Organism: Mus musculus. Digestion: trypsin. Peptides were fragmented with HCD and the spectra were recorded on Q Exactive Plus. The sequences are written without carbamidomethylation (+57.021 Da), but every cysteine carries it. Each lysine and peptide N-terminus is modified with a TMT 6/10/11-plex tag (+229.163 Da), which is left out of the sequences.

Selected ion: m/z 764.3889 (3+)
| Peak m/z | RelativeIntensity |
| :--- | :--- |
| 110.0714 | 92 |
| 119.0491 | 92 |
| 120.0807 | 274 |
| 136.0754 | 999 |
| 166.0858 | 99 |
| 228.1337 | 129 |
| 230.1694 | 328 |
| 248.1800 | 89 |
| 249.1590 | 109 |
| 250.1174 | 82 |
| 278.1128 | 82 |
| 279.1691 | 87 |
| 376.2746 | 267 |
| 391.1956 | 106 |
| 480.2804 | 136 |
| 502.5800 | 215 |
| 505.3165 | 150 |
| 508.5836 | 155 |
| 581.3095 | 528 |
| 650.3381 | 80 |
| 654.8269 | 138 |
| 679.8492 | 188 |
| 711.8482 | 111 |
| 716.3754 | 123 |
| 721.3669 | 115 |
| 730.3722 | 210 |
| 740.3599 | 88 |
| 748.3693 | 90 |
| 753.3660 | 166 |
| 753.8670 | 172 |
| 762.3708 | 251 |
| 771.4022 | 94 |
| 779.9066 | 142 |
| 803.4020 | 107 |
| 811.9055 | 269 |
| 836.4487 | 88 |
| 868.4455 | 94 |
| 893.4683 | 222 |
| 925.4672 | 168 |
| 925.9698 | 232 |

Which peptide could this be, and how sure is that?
{"EENKSDM[Oxidation]NTVLNYIF": "99%"}

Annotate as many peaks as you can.
y1 = 166.0858, y2 = 279.1691, b4^2 = 480.2804, b6^2 = 581.3095, b7^2 = 654.8269, b8^2 = 711.8482, b9^2 = 762.3708, b10^2 = 811.9055, b11^2 = 868.4455, b12^2 = 925.4672, b9-18^2 = 753.3660, LN internal = 228.1337, NY-28 internal = 250.1174, NY internal = 278.1128, LNY internal = 391.1956, immonium F = 120.0807, immonium Y = 136.0754, whole tag = 230.1694, b9-18^2+i = 753.8670, b12^2+i = 925.9698

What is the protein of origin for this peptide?
Acetyl-CoA carboxylase 1 (Acaca, Q5SWU9), residues 1014 to 1028.

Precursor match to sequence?
By calculation the m/z is 764.3925, which means an error of -4.7 ppm.